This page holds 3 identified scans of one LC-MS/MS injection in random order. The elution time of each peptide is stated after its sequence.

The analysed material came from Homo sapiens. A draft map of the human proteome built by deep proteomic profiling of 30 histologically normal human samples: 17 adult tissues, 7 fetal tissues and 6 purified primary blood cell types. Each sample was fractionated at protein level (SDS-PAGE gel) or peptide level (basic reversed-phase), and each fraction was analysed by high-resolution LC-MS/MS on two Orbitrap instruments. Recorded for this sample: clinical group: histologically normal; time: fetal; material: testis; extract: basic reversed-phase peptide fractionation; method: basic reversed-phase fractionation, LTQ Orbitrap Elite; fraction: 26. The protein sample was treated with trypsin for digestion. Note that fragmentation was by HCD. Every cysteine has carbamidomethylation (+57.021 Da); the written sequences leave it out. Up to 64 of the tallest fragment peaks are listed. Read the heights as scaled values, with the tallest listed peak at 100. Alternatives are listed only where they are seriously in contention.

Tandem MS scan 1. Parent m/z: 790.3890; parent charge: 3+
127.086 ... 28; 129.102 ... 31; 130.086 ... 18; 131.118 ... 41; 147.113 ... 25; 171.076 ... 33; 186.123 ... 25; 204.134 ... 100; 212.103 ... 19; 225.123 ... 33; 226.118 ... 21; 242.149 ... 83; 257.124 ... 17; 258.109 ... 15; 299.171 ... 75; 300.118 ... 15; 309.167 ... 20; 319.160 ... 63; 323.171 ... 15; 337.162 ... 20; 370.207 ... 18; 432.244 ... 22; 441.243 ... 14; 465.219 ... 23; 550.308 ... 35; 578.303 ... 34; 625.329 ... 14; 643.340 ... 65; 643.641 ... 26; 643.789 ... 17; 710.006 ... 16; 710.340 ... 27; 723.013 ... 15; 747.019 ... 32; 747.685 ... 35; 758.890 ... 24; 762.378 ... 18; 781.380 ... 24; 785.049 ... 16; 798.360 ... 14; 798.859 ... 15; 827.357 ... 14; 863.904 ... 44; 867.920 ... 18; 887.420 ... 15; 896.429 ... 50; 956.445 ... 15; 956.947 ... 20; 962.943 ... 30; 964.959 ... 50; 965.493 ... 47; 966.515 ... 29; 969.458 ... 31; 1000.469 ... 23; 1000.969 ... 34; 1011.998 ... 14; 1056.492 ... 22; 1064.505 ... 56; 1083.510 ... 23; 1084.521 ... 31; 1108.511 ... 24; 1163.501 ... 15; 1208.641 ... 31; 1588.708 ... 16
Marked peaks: 147.11 (y1), 204.13 (y2), 319.16 (y3), 432.24 (y4), 643.34 (y6), 1208.64 (y11), 867.92 (y16(2+)), 896.43 (y17(2+)), 964.96 (y18(2+)), 1000.47 (y19(2+)), 1064.51 (y21(2+)), 710.01 (y21(3+)), 242.15 (b2), 299.17 (b3), 370.21 (b4), 441.24 (b5), 578.30 (b6), 863.90 (b17(2+)), 969.46 (b19(2+)), 1083.51 (b21(2+)), 129.10 (y1-H2O), 130.09 (y1-NH3), 186.12 (y2-H2O), 625.33 (y6-H2O), 887.42 (y17-H2O(2+)), 956.45 (y18-NH3(2+)), 225.12 (b2-NH3), 550.31 (a6), 212.10 (int(PN)), 226.12 (int(PQ)), 257.12 (int(QGA)), 323.17 (int(PPQ)), 337.16 (int(GAAH)), 710.34 (y21(3+) M+1), 956.95 (y18-NH3(2+) M+1), 1000.97 (y19(2+) M+1)
Interpretation: LQGAAHGASCAHSRPPQPNIDGK
Conf.: confident, 99%
Next best: none in contention
Eluted at 18.3 min

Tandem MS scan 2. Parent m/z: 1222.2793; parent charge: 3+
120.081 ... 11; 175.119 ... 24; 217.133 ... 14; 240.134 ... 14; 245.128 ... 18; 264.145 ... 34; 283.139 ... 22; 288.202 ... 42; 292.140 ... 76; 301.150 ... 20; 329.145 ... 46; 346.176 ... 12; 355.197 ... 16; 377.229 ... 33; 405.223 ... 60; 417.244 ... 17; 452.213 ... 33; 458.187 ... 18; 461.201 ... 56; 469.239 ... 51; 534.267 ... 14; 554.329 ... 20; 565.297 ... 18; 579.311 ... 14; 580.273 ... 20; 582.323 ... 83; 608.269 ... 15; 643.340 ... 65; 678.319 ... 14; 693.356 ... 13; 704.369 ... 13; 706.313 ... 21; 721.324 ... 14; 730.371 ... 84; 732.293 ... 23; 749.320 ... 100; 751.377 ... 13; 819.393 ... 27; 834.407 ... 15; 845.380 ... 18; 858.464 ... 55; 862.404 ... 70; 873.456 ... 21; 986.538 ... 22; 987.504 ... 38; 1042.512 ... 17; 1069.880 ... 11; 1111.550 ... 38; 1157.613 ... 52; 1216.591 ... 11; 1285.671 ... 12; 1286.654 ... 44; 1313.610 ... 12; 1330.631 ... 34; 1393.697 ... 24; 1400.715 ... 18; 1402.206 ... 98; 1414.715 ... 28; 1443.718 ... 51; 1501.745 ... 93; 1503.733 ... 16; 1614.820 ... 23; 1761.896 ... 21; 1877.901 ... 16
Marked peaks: 175.12 (y1), 288.20 (y2), 417.24 (y3), 643.34 (y5), 730.37 (y6), 858.46 (y7), 987.50 (y8), 1157.61 (y10), 579.31 (y10(2+)), 1286.65 (y11), 1414.72 (y12), 1501.75 (y13), 751.38 (y13(2+)), 1614.82 (y14), 1761.90 (y15), 1111.55 (y19(2+)), 1402.21 (y25(2+)), 329.15 (b3), 458.19 (b4), 749.32 (b7), 862.40 (b8), 1216.59 (b12), 1330.63 (b13), 1443.72 (b14), 1393.70 (y25-NH3(2+)), 1313.61 (b13-NH3), 301.15 (a3), 721.32 (a7), 834.41 (a8), 217.13 (int(PF-CO)), 245.13 (int(PF)), 292.14 (int(PGH)), 346.18 (int(PFT)), 355.20 (int(PGTV)), 405.22 (int(PGHI)), 461.20 (int(PFTD)), 469.24 (int(PGTVN)), 582.32 (int(PGTVNI)), 608.27 (int(PFTDF)), 120.08 (imm. F)
Interpretation: (carb)-DGIEPGHIPGTVNIPFTDFLSQEGLEKSPEEIR
Conf.: confident, 99%
Next best: none in contention
Eluted at 66.4 min

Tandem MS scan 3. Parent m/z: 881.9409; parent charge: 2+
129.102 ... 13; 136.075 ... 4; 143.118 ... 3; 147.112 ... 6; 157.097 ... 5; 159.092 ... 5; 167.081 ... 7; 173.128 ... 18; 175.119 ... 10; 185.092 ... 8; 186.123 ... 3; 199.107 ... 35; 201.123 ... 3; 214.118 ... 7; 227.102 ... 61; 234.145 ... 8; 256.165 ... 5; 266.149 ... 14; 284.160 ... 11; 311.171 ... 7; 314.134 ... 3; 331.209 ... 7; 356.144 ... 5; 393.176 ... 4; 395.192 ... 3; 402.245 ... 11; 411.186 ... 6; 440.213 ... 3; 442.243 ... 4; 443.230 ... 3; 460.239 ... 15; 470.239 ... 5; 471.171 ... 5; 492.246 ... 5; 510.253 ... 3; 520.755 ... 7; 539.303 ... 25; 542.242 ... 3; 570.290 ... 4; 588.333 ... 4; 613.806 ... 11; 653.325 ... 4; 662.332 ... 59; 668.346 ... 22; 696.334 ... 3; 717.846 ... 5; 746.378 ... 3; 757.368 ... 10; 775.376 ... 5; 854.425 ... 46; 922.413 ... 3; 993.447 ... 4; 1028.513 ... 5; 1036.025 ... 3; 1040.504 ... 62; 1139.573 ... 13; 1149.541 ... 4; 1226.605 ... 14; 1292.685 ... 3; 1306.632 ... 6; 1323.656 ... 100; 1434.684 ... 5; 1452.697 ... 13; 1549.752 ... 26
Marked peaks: 175.12 (y1), 331.21 (y3), 402.25 (y4), 539.30 (y5), 668.35 (y6), 854.43 (y7), 1040.50 (y8), 520.76 (y8(2+)), 1139.57 (y9), 570.29 (y9(2+)), 1226.61 (y10), 613.81 (y10(2+)), 1323.66 (y11), 662.33 (y11(2+)), 1452.70 (y12), 1549.75 (y13), 775.38 (y13(2+)), 214.12 (b2), 311.17 (b3), 440.21 (b4), 1306.63 (y11-NH3), 653.33 (y11-H2O(2+)), 1434.68 (y12-H2O), 717.85 (y12-H2O(2+)), 186.12 (a2), 129.10 (int(GV-CO)), 157.10 (int(GV)), 167.08 (int(PS-H2O)), 185.09 (int(PS)), 199.11 (int(PE-CO)), 227.10 (int(PE)), 266.15 (int(PSV-H2O)), 284.16 (int(PSV)), 314.13 (int(EPS)), 411.19 (int(PEPS)), 470.24 (int(PSVW)), 510.25 (int(PEPSV)), 696.33 (int(PEPSVW)), 159.09 (imm. W)
Interpretation: (carb)-GLPEPSVWWEHAGVR
Conf.: confident, 99%
Next best: none in contention
Eluted at 56.6 min